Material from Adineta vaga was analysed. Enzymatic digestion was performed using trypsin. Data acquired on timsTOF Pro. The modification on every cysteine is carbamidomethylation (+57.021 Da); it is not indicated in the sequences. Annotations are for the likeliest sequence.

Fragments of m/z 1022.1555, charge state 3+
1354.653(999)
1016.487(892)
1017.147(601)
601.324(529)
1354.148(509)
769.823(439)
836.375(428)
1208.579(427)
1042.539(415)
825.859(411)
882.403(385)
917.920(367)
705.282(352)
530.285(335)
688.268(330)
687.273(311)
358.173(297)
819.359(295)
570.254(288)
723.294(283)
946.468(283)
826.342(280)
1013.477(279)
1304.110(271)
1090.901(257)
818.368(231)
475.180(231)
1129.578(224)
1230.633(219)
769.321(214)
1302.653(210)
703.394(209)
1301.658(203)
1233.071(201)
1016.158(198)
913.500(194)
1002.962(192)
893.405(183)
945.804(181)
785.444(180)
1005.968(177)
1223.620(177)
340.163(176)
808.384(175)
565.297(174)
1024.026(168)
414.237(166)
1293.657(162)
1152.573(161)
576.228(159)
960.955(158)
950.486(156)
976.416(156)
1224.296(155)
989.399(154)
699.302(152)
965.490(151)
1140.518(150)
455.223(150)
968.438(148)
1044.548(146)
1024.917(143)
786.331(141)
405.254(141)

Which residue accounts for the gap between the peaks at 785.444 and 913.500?
Taking the difference yields 128.056, in agreement with glutamine (Q), residue mass 128.059.

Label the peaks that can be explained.
530.285  y4
601.324  y5
785.444  y7
913.500  y8
1042.539  y9
1129.578  y10
565.297  y10 2+
1230.633  y11
1301.658  y12
1354.148  y24 2+
945.804  y25 3+
358.173  b3
455.223  b4
570.254  b5
699.302  b6
786.331  b7
769.321  b13 2+
825.859  b14 2+
882.403  b15 2+
917.920  b16 2+
968.438  b17 2+
1140.518  b20 2+
340.163  b3-H2O
1002.962  b18-H2O 2+
1016.158  prec-H2O 3+
1016.487  prec-NH3 3+
405.254  internal-KYL
1302.653  y12 M+1
1354.653  y24 2+ M+1

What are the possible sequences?
NDKPDESSDEEKYLIATSEQAIAAFHR (confidence 0.99)
Likely co-fragmented peptide: STNGDTFLGGEDFDNTLLK, charge 2, m/z 1022.48; its peaks: b5 475.180, b6 576.228, b7 723.294, b8 836.375, b9 893.405, y8 965.490, y11 1208.579